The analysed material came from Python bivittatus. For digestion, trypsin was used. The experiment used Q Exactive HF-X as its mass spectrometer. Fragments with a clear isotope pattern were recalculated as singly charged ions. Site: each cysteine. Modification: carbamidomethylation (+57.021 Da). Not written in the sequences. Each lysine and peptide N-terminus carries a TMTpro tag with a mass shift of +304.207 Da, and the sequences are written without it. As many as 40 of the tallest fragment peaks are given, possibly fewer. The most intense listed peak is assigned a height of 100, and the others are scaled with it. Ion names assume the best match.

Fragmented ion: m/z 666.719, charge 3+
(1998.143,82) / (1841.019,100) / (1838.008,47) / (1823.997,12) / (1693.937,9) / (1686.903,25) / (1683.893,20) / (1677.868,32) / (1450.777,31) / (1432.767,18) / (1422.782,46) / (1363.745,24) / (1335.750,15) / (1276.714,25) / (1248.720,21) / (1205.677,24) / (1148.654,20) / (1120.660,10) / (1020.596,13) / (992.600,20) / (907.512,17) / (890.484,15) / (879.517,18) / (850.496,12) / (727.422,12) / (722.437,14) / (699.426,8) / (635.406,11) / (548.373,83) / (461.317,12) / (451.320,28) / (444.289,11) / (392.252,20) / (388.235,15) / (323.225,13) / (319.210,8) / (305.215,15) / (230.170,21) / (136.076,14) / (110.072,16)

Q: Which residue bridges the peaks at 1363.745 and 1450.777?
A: Subtraction gives 87.032, which matches the residue mass of serine (S) (87.032).

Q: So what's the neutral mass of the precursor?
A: Neutral mass: 1997.135 Da; formula: (m/z − 1.00728) × 3.

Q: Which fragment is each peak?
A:
  451.320 y1 +K
  548.373 y2 +P
  635.406 y3 +S
  722.437 y4 +S
  850.496 y6 +GA
  461.317 b1 +R
  907.512 b4 +PWY
  1020.596 b5 +I
  1148.654 b6 +Q
  1205.677 b7 +G
  1276.714 b8 +A
  1363.745 b9 +S
  1450.777 b10 +S
  388.235 y5-H2O++
  1422.782 y10-H2O
  727.422 b3-NH3
  890.484 b4-NH3
  1432.767 b10-H2O
  879.517 a4
  992.600 a5
  1120.660 a6
  1248.720 a8
  1335.750 a9
  1998.143 prec
  136.076 imm. Y
  305.215 intact tag

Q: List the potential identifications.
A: RPWYIQGASSPK
P(correct): 99%